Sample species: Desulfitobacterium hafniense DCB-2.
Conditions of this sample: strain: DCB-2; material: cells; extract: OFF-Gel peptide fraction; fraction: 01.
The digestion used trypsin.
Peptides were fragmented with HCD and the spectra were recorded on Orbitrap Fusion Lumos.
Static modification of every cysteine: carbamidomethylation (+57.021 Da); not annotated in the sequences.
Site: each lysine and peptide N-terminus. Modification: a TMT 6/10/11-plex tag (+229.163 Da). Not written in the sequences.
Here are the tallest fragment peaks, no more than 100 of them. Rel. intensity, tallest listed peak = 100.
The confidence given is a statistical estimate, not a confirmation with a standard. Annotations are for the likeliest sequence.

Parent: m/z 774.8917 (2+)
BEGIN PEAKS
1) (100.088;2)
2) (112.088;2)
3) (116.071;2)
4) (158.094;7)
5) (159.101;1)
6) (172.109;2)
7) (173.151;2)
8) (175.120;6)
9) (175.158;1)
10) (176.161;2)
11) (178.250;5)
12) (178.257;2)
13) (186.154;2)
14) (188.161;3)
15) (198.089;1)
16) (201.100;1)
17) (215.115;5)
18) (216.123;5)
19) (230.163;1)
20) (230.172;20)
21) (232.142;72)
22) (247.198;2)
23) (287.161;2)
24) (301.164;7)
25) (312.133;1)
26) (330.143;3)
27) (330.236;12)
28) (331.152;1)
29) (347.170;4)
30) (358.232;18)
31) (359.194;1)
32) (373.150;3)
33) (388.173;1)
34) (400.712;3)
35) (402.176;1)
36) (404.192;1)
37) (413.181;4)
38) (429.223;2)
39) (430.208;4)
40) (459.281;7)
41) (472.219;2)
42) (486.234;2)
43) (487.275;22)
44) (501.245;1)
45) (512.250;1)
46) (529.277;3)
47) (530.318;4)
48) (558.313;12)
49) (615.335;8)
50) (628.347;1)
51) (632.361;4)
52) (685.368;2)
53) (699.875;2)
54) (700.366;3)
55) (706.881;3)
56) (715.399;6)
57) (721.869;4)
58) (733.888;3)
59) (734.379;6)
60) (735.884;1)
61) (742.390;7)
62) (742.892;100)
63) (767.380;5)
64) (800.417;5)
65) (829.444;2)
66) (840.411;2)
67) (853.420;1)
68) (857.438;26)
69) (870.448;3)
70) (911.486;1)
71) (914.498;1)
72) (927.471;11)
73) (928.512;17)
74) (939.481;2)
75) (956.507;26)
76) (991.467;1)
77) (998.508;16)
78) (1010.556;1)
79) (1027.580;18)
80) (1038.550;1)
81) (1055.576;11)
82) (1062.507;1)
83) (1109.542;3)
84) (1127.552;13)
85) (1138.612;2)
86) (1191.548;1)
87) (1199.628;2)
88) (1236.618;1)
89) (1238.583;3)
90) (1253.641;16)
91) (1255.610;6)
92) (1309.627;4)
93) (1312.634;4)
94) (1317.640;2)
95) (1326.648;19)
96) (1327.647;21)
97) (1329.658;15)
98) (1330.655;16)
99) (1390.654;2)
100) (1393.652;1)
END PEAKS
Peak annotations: 742.892 -> parent-CH4SO++ | 232.142 -> y2+ | 857.438 -> b7+ | 956.507 -> b8+ | 487.275 -> b2+ | 230.172 -> whole tag | 1027.580 -> a9+ | 358.232 -> b1+ | 928.512 -> a8+ | 1253.641 -> b11-CH4SO+ | 998.508 -> y11-CH4SO+ | 1127.552 -> y12-CH4SO+ | 558.313 -> b3+ | 330.236 -> a1+ | 927.471 -> y10-CH4SO+ | 1055.576 -> b9+ | 615.335 -> b4+ | 459.281 -> a2+ | 158.094 -> y1-NH3+ | 742.390 -> y8-CH4SO+ | 175.120 -> y1+ | 800.417 -> b6+ | 215.115 -> y2-NH3+ | 347.170 -> y3+ | 530.318 -> a3+ | 430.208 -> y4-CH4SO+ | 529.277 -> y5-CH4SO+ | 330.143 -> y3-NH3+ | 870.448 -> y9-CH4SO+ | 840.411 -> b7-NH3+ | 939.481 -> b8-NH3+ | 829.444 -> a7+ | 685.368 -> y7-CH4SO+ | 1138.612 -> b10-CH4SO+ | 112.088 -> immonium R-NH3 | 1317.640 -> b11+ | 1062.507 -> y11+ | 1038.550 -> b9-NH3+ | 1191.548 -> y12+ | 991.467 -> y10+ | 628.347 -> y6-CH4SO+
Proposed sequence: QEAGQGGVVM(+15.99)DGR - 99%
PTMs: oxidation on M10; Molecular formula: C59[13C]4H106N19[15N]O23S; Precursor mass error: +8.0 ppm; Intensity explained: 70%; Backbone bonds with an ion: 11 of 12; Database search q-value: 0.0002; Measured neutral mass: 1547.769 Da